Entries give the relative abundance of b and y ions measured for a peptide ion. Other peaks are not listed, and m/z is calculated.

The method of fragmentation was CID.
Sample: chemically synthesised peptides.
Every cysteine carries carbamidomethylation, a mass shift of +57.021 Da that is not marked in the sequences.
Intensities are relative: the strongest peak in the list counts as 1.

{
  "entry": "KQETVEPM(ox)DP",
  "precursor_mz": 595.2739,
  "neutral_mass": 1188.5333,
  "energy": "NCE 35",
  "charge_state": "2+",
  "ions": [[1074.477, 0.22, "b9"], [1061.446, 0.02, "y9"], [959.450, 0.14, "b8"], [933.387, 0.02, "y8"], [812.415, 0.01, "b7"], [804.344, 0.05, "y7"], [715.362, 1.00, "b6"], [703.297, 0.03, "y6"], [604.228, 0.12, "y5"], [586.320, 0.81, "b5"], [537.742, 0.23, "b9^2"], [487.251, 0.05, "b4"], [480.229, 0.04, "b8^2"], [475.186, 0.90, "y4"], [386.203, 0.03, "b3"], [378.133, 0.02, "y3"], [358.185, 0.01, "b6^2"], [257.161, 0.01, "b2"], [231.098, 0.05, "y2"]]
}

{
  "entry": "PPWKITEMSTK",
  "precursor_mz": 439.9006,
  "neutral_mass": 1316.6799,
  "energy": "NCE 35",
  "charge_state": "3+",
  "ions": [[1123.582, 0.01, "y9"], [1070.534, 0.01, "b9"], [983.502, 0.01, "b8"], [937.502, 0.06, "y8"], [852.461, 0.01, "b7"], [809.407, 0.08, "y7"], [723.419, 0.01, "b6"], [696.323, 0.19, "y6"], [622.371, 0.02, "b5"], [610.821, 1.00, "y10^2"], [595.276, 0.21, "y5"], [586.294, 0.06, "b10^2"], [562.294, 0.13, "y9^2"], [535.771, 0.03, "b9^2"], [509.287, 0.12, "b4"], [492.255, 0.02, "b8^2"], [469.255, 0.02, "y8^2"], [466.233, 0.13, "y4"], [426.734, 0.02, "b7^2"], [405.207, 0.04, "y7^2"], [381.192, 0.02, "b3"], [362.213, 0.05, "b6^2"], [348.665, 0.08, "y6^2"], [335.193, 0.05, "y3"], [311.689, 0.07, "b5^2"], [298.141, 0.10, "y5^2"], [255.147, 0.01, "b4^2"], [248.160, 0.01, "y2"], [233.620, 0.01, "y4^2"], [195.113, 0.01, "b2"], [168.100, 0.01, "y3^2"], [147.113, 0.03, "y1"]]
}

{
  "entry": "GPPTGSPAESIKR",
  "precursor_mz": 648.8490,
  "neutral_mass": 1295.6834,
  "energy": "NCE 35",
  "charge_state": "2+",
  "ions": [[1142.616, 0.99, "y11"], [1122.579, 0.13, "b12"], [1045.564, 0.31, "y10"], [994.484, 0.03, "b11"], [944.516, 0.46, "y9"], [887.495, 0.35, "y8"], [881.400, 0.01, "b10"], [800.462, 1.00, "y7"], [794.368, 0.07, "b9"], [703.410, 0.04, "y6"], [665.325, 0.01, "b8"], [632.373, 0.09, "y5"], [594.288, 0.04, "b7"], [571.812, 0.50, "y11^2"], [561.793, 0.02, "b12^2"], [523.285, 0.03, "y10^2"], [503.330, 0.18, "y4"], [497.235, 0.17, "b6"], [472.762, 0.03, "y9^2"], [444.251, 0.03, "y8^2"], [416.298, 0.03, "y3"], [410.203, 0.13, "b5"], [400.735, 0.01, "y7^2"], [353.182, 0.09, "b4"], [352.208, 0.01, "y6^2"], [303.214, 0.04, "y2"], [252.134, 0.04, "b3"]]
}

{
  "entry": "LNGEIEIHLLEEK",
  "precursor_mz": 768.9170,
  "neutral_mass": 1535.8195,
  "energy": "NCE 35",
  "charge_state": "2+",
  "ions": [[1423.743, 0.01, "y12"], [1390.721, 0.13, "b12"], [1309.700, 0.28, "y11"], [1261.679, 0.37, "b11"], [1252.678, 0.08, "y10"], [1132.636, 0.31, "b10"], [1123.636, 0.67, "y9"], [1019.552, 0.27, "b9"], [1010.552, 1.00, "y8"], [906.468, 0.21, "b8"], [881.509, 0.53, "y7"], [769.409, 0.01, "b7"], [768.425, 0.01, "y6"], [712.375, 0.40, "y12^2"], [695.864, 0.04, "b12^2"], [656.325, 0.12, "b6"], [655.354, 0.68, "y11^2"], [631.366, 0.32, "y5"], [631.343, 0.32, "b11^2"], [626.843, 0.06, "y10^2"], [566.822, 0.01, "b10^2"], [562.322, 0.08, "y9^2"], [527.282, 0.04, "b5"], [518.282, 0.36, "y4"], [510.280, 0.07, "b9^2"], [505.779, 0.02, "y8^2"], [441.258, 0.01, "y7^2"], [414.198, 0.13, "b4"], [405.198, 0.10, "y3"], [384.716, 0.01, "y6^2"], [285.156, 0.03, "b3"], [276.155, 0.12, "y2"], [228.134, 0.02, "b2"]]
}

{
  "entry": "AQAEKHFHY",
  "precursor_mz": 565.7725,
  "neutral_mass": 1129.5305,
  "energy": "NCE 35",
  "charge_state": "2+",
  "ions": [[949.464, 0.02, "b8"], [931.442, 0.35, "y7"], [860.405, 0.10, "y6"], [812.405, 0.24, "b7"], [731.362, 0.16, "y5"], [665.337, 0.01, "b6"], [603.267, 0.25, "y4"], [530.254, 0.07, "y8^2"], [528.278, 0.07, "b5"], [475.236, 1.00, "b8^2"], [466.225, 0.47, "y7^2"], [466.208, 0.47, "y3"], [406.706, 0.01, "b7^2"], [400.183, 0.16, "b4"], [366.185, 0.01, "y5^2"], [319.140, 0.24, "y2"], [302.137, 0.01, "y4^2"], [271.140, 0.08, "b3"], [200.103, 0.18, "b2"], [182.081, 0.01, "y1"]]
}

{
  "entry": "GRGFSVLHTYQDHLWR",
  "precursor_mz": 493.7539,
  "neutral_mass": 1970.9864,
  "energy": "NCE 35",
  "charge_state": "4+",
  "ions": [[1246.633, 0.01, "b11"], [1118.574, 0.03, "b10"], [1118.538, 0.03, "y8"], [1017.490, 0.03, "y7"], [955.511, 0.01, "b9"], [854.463, 0.08, "b8"], [854.427, 0.08, "y6"], [851.428, 0.01, "y13^2"], [806.405, 0.01, "b14^2"], [777.894, 0.01, "y12^2"], [749.863, 0.14, "b13^2"], [734.378, 0.01, "y11^2"], [726.368, 0.09, "y5"], [717.404, 0.62, "b7"], [684.844, 0.17, "y10^2"], [628.302, 0.92, "y9^2"], [623.820, 0.23, "b11^2"], [611.341, 0.15, "y4"], [604.320, 0.69, "b6"], [599.966, 0.02, "b15^3"], [559.791, 1.00, "b10^2"], [559.773, 1.00, "y8^2"], [537.939, 0.11, "b14^3"], [518.932, 0.04, "y12^3"], [509.249, 0.19, "y7^2"], [505.252, 0.10, "b5"], [500.244, 0.16, "b13^3"], [478.259, 0.18, "b9^2"], [474.282, 0.66, "y3"], [456.898, 0.28, "y10^3"], [454.558, 0.01, "b12^3"], [427.735, 0.41, "b8^2"], [427.717, 0.41, "y6^2"], [419.204, 0.84, "y9^3"], [418.220, 0.07, "b4"], [416.216, 0.01, "b11^3"], [373.530, 0.03, "b10^3"], [373.517, 0.03, "y8^3"], [363.688, 0.07, "y5^2"], [361.198, 0.43, "y2"], [359.206, 0.08, "b7^2"], [319.175, 0.01, "b9^3"], [306.174, 0.35, "y4^2"], [302.664, 0.02, "b6^2"], [285.493, 0.01, "b8^3"], [285.480, 0.01, "y6^3"], [271.151, 0.04, "b3"], [253.130, 0.04, "b5^2"], [214.130, 0.01, "b2"], [209.614, 0.01, "b4^2"], [204.452, 0.01, "y4^3"], [181.103, 0.01, "y2^2"], [175.119, 0.06, "y1"]]
}

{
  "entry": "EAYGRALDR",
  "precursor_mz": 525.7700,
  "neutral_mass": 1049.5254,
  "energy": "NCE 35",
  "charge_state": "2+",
  "ions": [[921.490, 0.01, "y8"], [876.421, 1.00, "b8"], [850.453, 0.01, "y7"], [761.394, 0.04, "b7"], [687.390, 0.01, "y6"], [648.310, 0.02, "b6"], [630.368, 0.03, "y5"], [577.273, 0.06, "b5"], [474.267, 0.24, "y4"], [461.249, 0.93, "y8^2"], [438.714, 0.01, "b8^2"], [425.730, 0.08, "y7^2"], [421.172, 0.01, "b4"], [403.230, 0.08, "y3"], [381.201, 0.01, "b7^2"], [364.150, 0.01, "b3"], [344.198, 0.02, "y6^2"], [324.659, 0.01, "b6^2"], [315.688, 0.01, "y5^2"], [290.146, 0.05, "y2"], [201.087, 0.02, "b2"], [175.119, 0.45, "y1"]]
}

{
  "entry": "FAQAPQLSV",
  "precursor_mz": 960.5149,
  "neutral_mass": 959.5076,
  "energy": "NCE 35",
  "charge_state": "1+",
  "ions": [[843.436, 0.51, "b8"], [813.446, 0.01, "y8"], [756.404, 0.79, "b7"], [742.409, 0.10, "y7"], [643.320, 0.08, "b6"], [614.351, 0.20, "y6"], [543.314, 1.00, "y5"], [515.261, 0.02, "b5"], [446.261, 0.01, "y4"], [418.208, 0.03, "b4"], [347.171, 0.01, "b3"], [318.202, 0.01, "y3"]]
}

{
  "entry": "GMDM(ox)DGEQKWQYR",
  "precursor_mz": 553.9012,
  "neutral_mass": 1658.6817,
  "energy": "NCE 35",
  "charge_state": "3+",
  "ions": [[1209.565, 0.01, "y9"], [1194.455, 0.01, "b10"], [1094.538, 0.01, "y8"], [1008.376, 0.01, "b9"], [908.474, 0.01, "y6"], [880.281, 0.01, "b8"], [801.837, 0.01, "y12^2"], [780.415, 0.01, "y5"], [752.223, 0.01, "b7"], [743.292, 0.01, "b12^2"], [736.317, 1.00, "y11^2"], [678.804, 0.12, "y10^2"], [661.761, 0.01, "b11^2"], [652.320, 0.04, "y4"], [623.180, 0.01, "b6"], [605.286, 0.06, "y9^2"], [597.731, 0.01, "b10^2"], [566.159, 0.01, "b5"], [547.773, 0.07, "y8^2"], [519.262, 0.02, "y7^2"], [504.692, 0.02, "b9^2"], [466.241, 0.03, "y3"], [454.741, 0.03, "y6^2"], [451.132, 0.02, "b4"], [390.711, 0.02, "y5^2"], [338.182, 0.01, "y2"], [326.664, 0.01, "y4^2"], [304.096, 0.02, "b3"], [233.624, 0.01, "y3^2"], [189.069, 0.03, "b2"], [175.119, 0.01, "y1"], [169.595, 0.01, "y2^2"]]
}

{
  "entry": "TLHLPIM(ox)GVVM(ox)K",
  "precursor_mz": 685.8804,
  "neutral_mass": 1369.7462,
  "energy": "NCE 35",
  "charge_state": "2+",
  "ions": [[1269.706, 0.01, "y11"], [1224.648, 0.03, "b11"], [1156.622, 0.02, "y10"], [1077.613, 0.04, "b10"], [1019.563, 0.23, "y9"], [978.544, 0.05, "b9"], [906.479, 1.00, "y8"], [879.476, 0.01, "b8"], [822.454, 0.03, "b7"], [809.426, 0.02, "y7"], [696.342, 0.01, "y6"], [675.419, 0.02, "b6"], [635.357, 0.03, "y11^2"], [612.828, 0.01, "b11^2"], [578.815, 0.75, "y10^2"], [562.335, 0.01, "b5"], [549.307, 0.03, "y5"], [539.310, 0.02, "b10^2"], [510.285, 0.02, "y9^2"], [492.285, 0.01, "y4"], [489.776, 0.01, "b9^2"], [465.282, 0.32, "b4"], [453.743, 0.01, "y8^2"], [440.241, 0.01, "b8^2"], [405.217, 0.01, "y7^2"], [393.217, 0.05, "y3"], [352.198, 0.35, "b3"], [338.213, 0.01, "b6^2"], [294.148, 0.02, "y2"], [215.139, 0.01, "b2"]]
}

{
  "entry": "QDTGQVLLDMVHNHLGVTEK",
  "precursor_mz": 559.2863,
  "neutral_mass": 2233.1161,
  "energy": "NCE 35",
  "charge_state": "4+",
  "ions": [[1264.647, 0.01, "y11"], [1101.525, 0.01, "b10"], [1044.513, 0.01, "b19^2"], [1034.538, 0.01, "y9"], [979.991, 0.01, "b18^2"], [970.484, 0.01, "b9"], [945.499, 0.01, "y17^2"], [929.467, 0.01, "b17^2"], [897.479, 0.01, "y8"], [855.457, 0.01, "b8"], [852.959, 0.09, "y15^2"], [851.422, 0.01, "b15^2"], [803.424, 0.34, "y14^2"], [794.880, 0.02, "b14^2"], [783.436, 0.01, "y7"], [746.882, 1.00, "y13^2"], [742.373, 0.05, "b7"], [726.351, 0.06, "b13^2"], [702.693, 0.06, "y19^3"], [696.677, 0.04, "b19^3"], [690.340, 0.70, "y12^2"], [669.330, 0.01, "b12^2"], [664.351, 0.22, "y18^3"], [646.377, 0.03, "y6"], [632.827, 0.14, "y11^2"], [630.668, 0.17, "y17^3"], [629.289, 0.09, "b6"], [619.981, 0.01, "b17^3"], [611.661, 0.27, "y16^3"], [568.975, 0.22, "y15^3"], [567.951, 0.04, "b15^3"], [567.307, 0.04, "y10^2"], [533.293, 0.13, "y5"], [530.256, 0.09, "b14^3"], [530.221, 0.09, "b5"], [517.773, 0.06, "y9^2"], [498.257, 0.43, "y13^3"], [476.271, 0.02, "y4"], [460.563, 0.08, "y12^3"], [449.243, 0.03, "y8^2"], [422.220, 0.03, "y11^3"], [402.162, 0.02, "b4"], [392.222, 0.01, "y7^2"], [378.540, 0.01, "y10^3"], [377.203, 0.01, "y3"], [345.140, 0.01, "b3"], [323.692, 0.02, "y6^2"], [299.831, 0.01, "y8^3"], [276.155, 0.01, "y2"], [267.150, 0.01, "y5^2"], [261.817, 0.01, "y7^3"], [244.093, 0.02, "b2"], [189.105, 0.01, "y3^2"]]
}